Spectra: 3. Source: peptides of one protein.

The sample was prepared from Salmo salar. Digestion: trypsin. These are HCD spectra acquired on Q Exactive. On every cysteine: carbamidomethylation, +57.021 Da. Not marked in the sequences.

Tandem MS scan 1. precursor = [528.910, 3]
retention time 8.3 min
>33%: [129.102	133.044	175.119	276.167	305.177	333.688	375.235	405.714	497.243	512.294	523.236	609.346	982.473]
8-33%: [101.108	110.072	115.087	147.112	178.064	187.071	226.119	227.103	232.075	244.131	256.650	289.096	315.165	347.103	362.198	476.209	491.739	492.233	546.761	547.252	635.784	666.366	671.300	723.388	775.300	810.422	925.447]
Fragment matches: 175.119 [y1 +R], 276.167 [y2 +T], 375.235 [y3 +V], 512.294 [y4 +H], 256.650 [y4^2], 609.346 [y5 +P], 305.177 [y5^2], 666.366 [y6 +G], 333.688 [y6^2], 723.388 [y7 +G], 362.198 [y7^2], 810.422 [y8 +S], 405.714 [y8^2], 925.447 [y9 +D], 982.473 [y10 +G], 491.739 [y10^2], 635.784 [y12^2 +CQ], 671.300 [y13^2 +A], 244.131 [b2 +KD], 315.165 [b3 +A], 775.300 [b7], 546.761 [y11-H2O^2], 547.252 [y11-NH3^2], 226.119 [b2-H2O], 227.103 [b2-NH3], 101.108 [a1], 523.236 [precursor-NH3^3], 187.071 [int DA], 232.075 [int AC], 289.096 [int CQ], 347.103 [int DAC], 110.072 [imm. H], 133.044 [imm. C(cam)]
Interpretation: KDACQGDSGGPHVTR [0.99]

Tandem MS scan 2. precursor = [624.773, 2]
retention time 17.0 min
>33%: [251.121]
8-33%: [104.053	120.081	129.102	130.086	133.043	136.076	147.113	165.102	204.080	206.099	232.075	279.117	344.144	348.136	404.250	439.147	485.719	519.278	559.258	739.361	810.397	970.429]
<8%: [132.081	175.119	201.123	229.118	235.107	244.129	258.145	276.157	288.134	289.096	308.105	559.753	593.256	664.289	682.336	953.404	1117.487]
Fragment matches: 147.113 [y1 +K], 276.157 [y2 +E], 404.250 [y3 +K], 519.278 [y4 +D], 682.336 [y5 +Y], 739.361 [y6 +G], 810.397 [y7 +A], 970.429 [y8 +C], 485.719 [y8^2], 1117.487 [y9 +F], 559.258 [y9^2], 279.117 [b2 +MF], 439.147 [b3 +C], 129.102 [y1-H2O], 130.086 [y1-NH3], 258.145 [y2-H2O], 953.404 [y8-NH3], 251.121 [a2], 204.080 [int CA-CO], 232.075 [int CA], 244.129 [int DK], 289.096 [int CAG], 308.105 [int FC], 104.053 [imm. M], 120.081 [imm. F], 133.043 [imm. C(cam)], 136.076 [imm. Y]
Interpretation: MFCAGYDKEK [0.99]

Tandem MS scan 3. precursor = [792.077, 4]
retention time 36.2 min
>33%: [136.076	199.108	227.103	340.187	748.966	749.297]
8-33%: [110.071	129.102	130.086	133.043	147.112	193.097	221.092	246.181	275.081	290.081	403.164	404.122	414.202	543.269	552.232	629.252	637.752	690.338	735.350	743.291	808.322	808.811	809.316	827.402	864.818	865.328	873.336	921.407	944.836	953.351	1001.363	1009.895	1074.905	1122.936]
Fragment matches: 147.112 [y1 +K], 246.181 [y2 +V], 543.269 [y4 +CH], 690.338 [y5 +F], 827.402 [y6 +H], 414.202 [y6^2], 637.752 [y10^2], 808.811 [y13^2 +NNN], 873.336 [y14^2 +E], 953.351 [y15^2 +C], 1009.895 [y16^2 +L], 1122.936 [y18^2 +PE], 748.966 [y18^3], 221.092 [b2 +GY], 808.322 [b7], 921.407 [b8 +I], 129.102 [y1-H2O], 130.086 [y1-NH3], 743.291 [y12-NH3^2], 864.818 [y14-NH3^2], 944.836 [y15-NH3^2], 193.097 [a2], 199.108 [int PE-CO], 227.103 [int PE], 275.081 [int NC], 290.081 [int CE], 340.187 [int IPE], 403.164 [int CEI], 404.122 [int NCE], 110.071 [imm. H], 133.043 [imm. C(cam)], 136.076 [imm. Y], 749.297 [y18^3 13C], 809.316 [y13^2 13C]
Interpretation: GYNCEIAIPELCENNNGDCDHFCHVK [0.99]

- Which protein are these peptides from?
  coagulation factor Xa (f10, A0A1S3MXE9).

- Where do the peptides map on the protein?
  GYNCEIAIPELCENNNGDCDHFCHVK (115-140), MFCAGYDKEK (404-413), KDACQGDSGGPHVTR (414-428).

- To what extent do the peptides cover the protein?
  Sequence coverage: 51/493 residues, 10%.